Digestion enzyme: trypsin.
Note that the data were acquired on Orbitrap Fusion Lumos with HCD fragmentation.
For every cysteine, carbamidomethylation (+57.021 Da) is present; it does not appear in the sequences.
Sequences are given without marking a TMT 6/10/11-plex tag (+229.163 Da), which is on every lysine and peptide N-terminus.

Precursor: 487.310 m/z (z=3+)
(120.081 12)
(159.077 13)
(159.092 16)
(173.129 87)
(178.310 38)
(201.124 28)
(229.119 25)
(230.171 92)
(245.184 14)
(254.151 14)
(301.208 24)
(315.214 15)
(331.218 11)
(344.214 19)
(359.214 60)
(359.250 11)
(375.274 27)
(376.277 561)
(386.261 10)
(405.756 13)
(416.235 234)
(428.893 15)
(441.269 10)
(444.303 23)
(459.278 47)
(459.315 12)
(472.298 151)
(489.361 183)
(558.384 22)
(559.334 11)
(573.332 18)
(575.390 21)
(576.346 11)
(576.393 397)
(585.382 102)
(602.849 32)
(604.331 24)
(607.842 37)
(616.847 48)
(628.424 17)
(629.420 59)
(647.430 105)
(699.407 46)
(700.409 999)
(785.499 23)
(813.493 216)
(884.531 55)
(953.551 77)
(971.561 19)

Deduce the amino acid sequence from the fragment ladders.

The precursor ion at m/z 487.310 carries charge 3+, so its neutral mass is 1458.908 Da.

y series, C-terminal residue first, counted from water plus a proton (19.018):
y1 376.277: +357.259 = K(+229.16)
y2 489.361: +113.084 = L/I
y3 576.393: +87.032 = S
y4 647.430: +71.037 = A
Going from the last y ion to the whole peptide (MH+): 812.49 = a gap (residues unknown)

Start at 1.007 (a proton) and follow the b series from the N-terminus:
b1 359.214: +358.207 = E with the terminal +229.16
b2 472.298: +113.084 = L/I
b3 585.382: +113.084 = L/I
b4 700.409: +115.027 = D
b5 813.493: +113.084 = L/I
b6 884.531: +71.038 = A
b7 971.561: +87.030 = S
Remainder from the last b ion to MH+ minus water: 470.34 = maybe K(+229.16) + L/I; order not shown

We match the spectrum to ELLDLASIK, calculated mass 1458.906 Da. Note that the steps do not separate L from I.

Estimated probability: 99%
Identified fragments: {"159.077": "internal-AS", "173.129": "internal-SI-28", "201.124": "internal-SI", "229.119": "internal-LD", "230.171": "cleaved tag", "245.184": "y2^2", "315.214": "y4-18^2", "331.218": "a1", "359.214": "b1", "359.250": "y1-17", "376.277": "y1", "444.303": "a2", "472.298": "b2", "489.361": "y2", "558.384": "y3-18", "576.393": "y3", "585.382": "b3", "629.420": "y4-18", "647.430": "y4", "700.409": "b4", "785.499": "a5", "813.493": "b5", "884.531": "b6", "953.551": "b7-18", "971.561": "b7"}